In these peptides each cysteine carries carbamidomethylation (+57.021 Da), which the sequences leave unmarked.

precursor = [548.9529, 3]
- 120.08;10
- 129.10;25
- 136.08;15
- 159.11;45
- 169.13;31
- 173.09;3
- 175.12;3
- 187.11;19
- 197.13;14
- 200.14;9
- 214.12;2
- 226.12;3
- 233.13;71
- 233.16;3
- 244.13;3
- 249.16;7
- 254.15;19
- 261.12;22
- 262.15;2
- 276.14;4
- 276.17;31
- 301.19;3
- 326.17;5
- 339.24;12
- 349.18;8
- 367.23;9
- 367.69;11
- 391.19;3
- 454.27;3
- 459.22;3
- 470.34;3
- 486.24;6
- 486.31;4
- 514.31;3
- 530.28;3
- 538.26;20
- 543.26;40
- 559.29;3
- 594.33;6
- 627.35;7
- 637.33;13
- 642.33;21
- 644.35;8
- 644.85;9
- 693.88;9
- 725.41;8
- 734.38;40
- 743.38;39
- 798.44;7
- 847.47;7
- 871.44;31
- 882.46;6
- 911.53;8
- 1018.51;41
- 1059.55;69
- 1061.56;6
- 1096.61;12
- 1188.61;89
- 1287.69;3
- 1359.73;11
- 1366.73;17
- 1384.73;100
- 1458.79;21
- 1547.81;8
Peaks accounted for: {"1384.73": "y13", "1188.61": "y11", "233.13": "a2", "1018.51": "y9", "543.26": "y5", "743.38": "y7", "169.13": "internal PV-CO", "871.44": "y8", "261.12": "b2", "642.33": "y6", "254.15": "internal PVG", "1366.73": "y13-H2O", "136.08": "immonium Y", "197.13": "internal PV", "120.08": "immonium F", "367.23": "internal PVGL", "349.18": "y3", "644.35": "y12²⁺", "1547.81": "y14", "627.35": "b6", "486.24": "y4", "276.14": "internal FQ", "1287.69": "y12", "175.12": "y1", "514.31": "internal PVGLF", "262.15": "y2"}
Best candidate: PYPVGLFQTVGHSSR
How sure: 99%
Next best: -
Modified residues: none | Molecular formula: C75H113N21O21 | Theoretical neutral mass: 1643.8420 Da | Share of listed intensity explained: 58% | Cleavages seen: 13 of 14 | Taxon: Trichoplusia ni | Order not fixed by the main ion series: G5-L6

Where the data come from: Species listed for the study: Spodoptera frugiperda and Trichoplusia ni. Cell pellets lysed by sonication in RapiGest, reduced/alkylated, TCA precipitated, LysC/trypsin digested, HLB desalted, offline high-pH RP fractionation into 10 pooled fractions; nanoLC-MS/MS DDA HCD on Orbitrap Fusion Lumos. Sample details: strain: High Five; material: cells; extract: tryptic peptides, high pH reversed-phase prefractionated; method: MaxQuant Andromeda peak list, HCD FTMS. Digestion: trypsin. Processing: isotope clusters collapsed and converted to charge 1; other peaks left as measured.